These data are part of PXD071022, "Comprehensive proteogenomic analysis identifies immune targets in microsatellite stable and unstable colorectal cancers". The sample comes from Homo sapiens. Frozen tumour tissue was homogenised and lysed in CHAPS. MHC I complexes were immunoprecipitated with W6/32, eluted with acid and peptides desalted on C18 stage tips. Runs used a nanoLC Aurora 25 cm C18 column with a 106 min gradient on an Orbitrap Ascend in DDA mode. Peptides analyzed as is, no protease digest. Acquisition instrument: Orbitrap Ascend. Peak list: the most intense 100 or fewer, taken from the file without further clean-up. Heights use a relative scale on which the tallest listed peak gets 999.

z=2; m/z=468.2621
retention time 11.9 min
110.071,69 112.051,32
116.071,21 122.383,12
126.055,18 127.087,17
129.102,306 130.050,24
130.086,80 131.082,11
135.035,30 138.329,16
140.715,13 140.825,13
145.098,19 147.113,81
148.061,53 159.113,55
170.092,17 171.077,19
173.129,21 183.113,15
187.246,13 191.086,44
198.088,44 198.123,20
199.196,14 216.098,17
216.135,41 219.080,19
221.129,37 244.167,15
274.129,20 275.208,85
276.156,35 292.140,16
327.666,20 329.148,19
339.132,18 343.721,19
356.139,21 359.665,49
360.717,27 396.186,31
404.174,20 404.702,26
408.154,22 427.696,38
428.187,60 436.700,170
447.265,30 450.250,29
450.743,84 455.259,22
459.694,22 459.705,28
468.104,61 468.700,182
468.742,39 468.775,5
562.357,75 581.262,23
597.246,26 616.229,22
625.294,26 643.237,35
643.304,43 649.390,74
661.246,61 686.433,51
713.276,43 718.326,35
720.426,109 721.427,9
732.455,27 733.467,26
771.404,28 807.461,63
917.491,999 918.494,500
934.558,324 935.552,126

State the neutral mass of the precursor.
The value is 934.510 Da, the product of (m/z − 1.00728) and 2.

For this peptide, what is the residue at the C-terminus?
Lysine, written K.

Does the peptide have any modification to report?
No, none to report.

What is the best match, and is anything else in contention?
#1 QSASSTVKK | almost certain, 99%

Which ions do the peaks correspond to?
129.102 (y1-H2O+) | 130.086 (y1-NH3+) | 147.113 (y1+) | 198.088 (b2-H2O+) | 216.098 (b2+) | 275.208 (y2+) | 360.717 (y7++) | 562.357 (y5+) | 643.304 (b7-H2O+) | 649.390 (y6+) | 720.426 (y7+) | 721.427 (y7+ isotope) | 771.404 (b8-H2O+) | 807.461 (y8+)

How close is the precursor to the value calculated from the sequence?
Error in ppm: +1.4 (calculated m/z 468.2615).

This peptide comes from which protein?
MAP7 domain-containing protein 3 (MAP7D3, Q8IWC1), residues 552 to 560.